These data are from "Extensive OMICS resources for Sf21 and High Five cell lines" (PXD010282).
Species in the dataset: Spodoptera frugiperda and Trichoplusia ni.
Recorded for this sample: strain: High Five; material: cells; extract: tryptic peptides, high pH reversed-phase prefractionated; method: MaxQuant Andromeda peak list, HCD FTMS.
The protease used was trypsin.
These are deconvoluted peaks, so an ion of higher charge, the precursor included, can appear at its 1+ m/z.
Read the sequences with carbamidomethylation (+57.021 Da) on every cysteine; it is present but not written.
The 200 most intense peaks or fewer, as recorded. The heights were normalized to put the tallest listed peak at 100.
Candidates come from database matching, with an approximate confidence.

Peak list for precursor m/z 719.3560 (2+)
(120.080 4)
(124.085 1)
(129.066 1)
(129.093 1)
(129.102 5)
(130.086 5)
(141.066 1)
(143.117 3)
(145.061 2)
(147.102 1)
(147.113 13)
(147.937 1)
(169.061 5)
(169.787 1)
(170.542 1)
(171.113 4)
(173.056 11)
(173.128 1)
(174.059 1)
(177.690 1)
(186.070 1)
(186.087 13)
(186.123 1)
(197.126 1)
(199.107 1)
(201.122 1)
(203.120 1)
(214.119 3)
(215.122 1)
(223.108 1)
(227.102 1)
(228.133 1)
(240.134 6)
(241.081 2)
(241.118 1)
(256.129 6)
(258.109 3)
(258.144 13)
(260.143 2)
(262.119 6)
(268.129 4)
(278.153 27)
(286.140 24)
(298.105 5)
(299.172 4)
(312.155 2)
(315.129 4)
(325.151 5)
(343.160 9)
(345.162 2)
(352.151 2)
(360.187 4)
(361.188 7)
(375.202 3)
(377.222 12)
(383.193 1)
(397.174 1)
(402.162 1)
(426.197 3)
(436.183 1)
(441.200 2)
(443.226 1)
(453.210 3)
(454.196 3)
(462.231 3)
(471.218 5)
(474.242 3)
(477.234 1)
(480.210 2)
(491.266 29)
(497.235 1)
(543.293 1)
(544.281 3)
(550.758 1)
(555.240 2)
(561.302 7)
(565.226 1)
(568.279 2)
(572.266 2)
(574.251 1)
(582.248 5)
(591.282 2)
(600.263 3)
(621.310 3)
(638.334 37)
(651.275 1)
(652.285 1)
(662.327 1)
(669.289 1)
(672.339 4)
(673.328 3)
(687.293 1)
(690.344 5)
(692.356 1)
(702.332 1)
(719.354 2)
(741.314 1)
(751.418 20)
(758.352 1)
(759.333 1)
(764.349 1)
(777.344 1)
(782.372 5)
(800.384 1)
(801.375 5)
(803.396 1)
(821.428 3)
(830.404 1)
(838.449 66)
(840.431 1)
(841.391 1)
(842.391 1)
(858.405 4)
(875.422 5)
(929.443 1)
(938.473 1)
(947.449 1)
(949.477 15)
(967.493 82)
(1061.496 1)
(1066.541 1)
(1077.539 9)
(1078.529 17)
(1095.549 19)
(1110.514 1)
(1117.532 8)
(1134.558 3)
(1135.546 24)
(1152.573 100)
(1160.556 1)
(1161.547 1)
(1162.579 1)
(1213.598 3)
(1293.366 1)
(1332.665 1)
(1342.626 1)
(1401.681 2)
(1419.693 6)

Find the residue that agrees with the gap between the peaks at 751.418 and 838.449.
For a gap of 87.031, the match is serine (S), with residue mass 87.032.

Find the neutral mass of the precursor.
1436.697 Da [(m/z − 1.00728) × 2].

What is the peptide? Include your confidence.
{"DGLGQESLFNVMK": 0.99}

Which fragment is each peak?
1152.573: y10 | 967.493: y8 | 838.449: y7 | 638.334: y5 | 491.266: y4 | 278.153: y2 | 1135.546: y10-17 | 286.140: b3 | 751.418: y6 | 1095.549: y9 | 1078.529: y9-17 | 949.477: y8-18 | 147.113: y1 | 186.087: int GQ | 258.144: a3 | 377.222: y3 | 173.056: b2 | 1077.539: y9-18 | 343.160: b4 | 361.188: int FNV | 262.119: int FN | 129.102: y1-18 | 582.248: b6-18 | 325.151: b4-18 | 130.086: y1-17 | 782.372: b8-18 | 471.218: b5 | 171.113: int GL | 299.172: int LGQ | 268.129: b3-18 | 315.129: int GQE | 120.080: Imm-F | 453.210: b5-18 | 600.263: b6 | 258.109: int QE | 375.202: int LFN | 474.242: y4-17 | 143.117: int GL-28 | 1134.558: y10-18 | 454.196: b5-17 | 821.428: y7-17 | 621.310: y5-17 | 214.119: int NV | 260.143: y2-18 | 568.279: y10-17(2+) | 572.266: a6 | 145.061: a2 | 345.162: int NVM | 719.354: parent(2+) | 402.162: int GQES | 800.384: b8 | 443.226: a5 | 1061.496: b10 | 477.234: int ESLF | 669.289: b7-18 | 186.123: int NV-28 | 687.293: b7 | 947.449: b9 | 1160.556: b11 | 201.122: int SL | 929.443: b9-18 | 228.133: int GLG | 215.122: int NV isotope | 174.059: b2 isotope | 173.128: int SL-28

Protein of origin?
Ecotropic viral integration site 5 ortholog isoform X1 (LOC118262603, A0A9R0EF62, Spodoptera frugiperda), residues 202 to 214 (not unique: other genes encoding it, 2).